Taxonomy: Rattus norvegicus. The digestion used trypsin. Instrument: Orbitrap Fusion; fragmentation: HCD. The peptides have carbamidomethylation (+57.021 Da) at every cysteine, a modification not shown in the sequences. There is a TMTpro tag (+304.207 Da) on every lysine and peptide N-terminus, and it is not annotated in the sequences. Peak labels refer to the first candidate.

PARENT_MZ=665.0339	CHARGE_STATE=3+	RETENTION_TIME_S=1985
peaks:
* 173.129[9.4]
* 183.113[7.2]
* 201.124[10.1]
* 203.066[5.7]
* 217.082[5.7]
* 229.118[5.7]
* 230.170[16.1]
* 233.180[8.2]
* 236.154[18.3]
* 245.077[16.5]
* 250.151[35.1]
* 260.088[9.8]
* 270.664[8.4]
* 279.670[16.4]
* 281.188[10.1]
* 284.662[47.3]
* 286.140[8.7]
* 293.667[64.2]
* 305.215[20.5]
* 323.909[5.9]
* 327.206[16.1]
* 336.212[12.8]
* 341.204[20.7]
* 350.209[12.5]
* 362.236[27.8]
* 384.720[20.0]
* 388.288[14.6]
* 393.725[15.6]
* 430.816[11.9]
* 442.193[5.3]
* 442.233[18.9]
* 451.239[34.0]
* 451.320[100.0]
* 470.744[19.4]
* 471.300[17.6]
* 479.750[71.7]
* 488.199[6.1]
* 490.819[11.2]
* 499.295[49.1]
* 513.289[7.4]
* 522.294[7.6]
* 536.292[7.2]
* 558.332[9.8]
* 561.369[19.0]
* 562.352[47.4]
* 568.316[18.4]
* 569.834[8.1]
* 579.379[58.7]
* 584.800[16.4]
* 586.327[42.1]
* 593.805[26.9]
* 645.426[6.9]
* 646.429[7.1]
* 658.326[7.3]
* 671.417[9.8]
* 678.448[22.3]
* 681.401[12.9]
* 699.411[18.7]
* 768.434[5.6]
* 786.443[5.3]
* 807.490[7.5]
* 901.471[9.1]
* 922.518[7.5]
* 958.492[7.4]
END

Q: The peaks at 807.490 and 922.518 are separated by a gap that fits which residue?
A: Peak-to-peak difference 115.028; matches aspartate (D), residue mass 115.027.

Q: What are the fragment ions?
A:
mz,ion
451.320,y_1 +K
579.379,y_2 +Q
678.448,y_3 +V
807.490,y_4 +E
922.518,y_5 +D
362.236,b_1 +G
499.295,b_2 +H
250.151,b_2^2+
586.327,b_3 +S
293.667,b_3^2+
699.411,b_4 +L
350.209,b_4^2+
786.443,b_5 +S
393.725,b_5^2+
901.471,b_6 +D
451.239,b_6^2+
958.492,b_7 +G
479.750,b_7^2+
536.292,b_8^2+ +L
593.805,b_9^2+ +D
658.326,b_10^2+ +E
561.369,y_2-18
562.352,y_2-17
568.316,b_3-18
284.662,b_3-18^2+
681.401,b_4-18
341.204,b_4-18^2+
768.434,b_5-18
384.720,b_5-18^2+
442.233,b_6-18^2+
470.744,b_7-18^2+
584.800,b_9-18^2+
471.300,a_2
558.332,a_3
671.417,a_4
173.129,int. SL-28
183.113,int. SL-18
201.124,int. SL
203.066,int. SD
217.082,int. DE-28
229.118,int. LD
245.077,int. DE
260.088,int. SDG
286.140,int. DGL
305.215,intact tag

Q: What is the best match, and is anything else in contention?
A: GHSLSDGLDEVQK (secure)

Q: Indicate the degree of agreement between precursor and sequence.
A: The error is +1.3 ppm relative to the theoretical m/z of 665.0330.

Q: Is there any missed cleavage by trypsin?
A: None.

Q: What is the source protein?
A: Metaxin 2 (Mtx2, A0A8I5ZX94), residues 96 to 108.

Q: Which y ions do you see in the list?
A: y1, y2, y3, y4 and y5.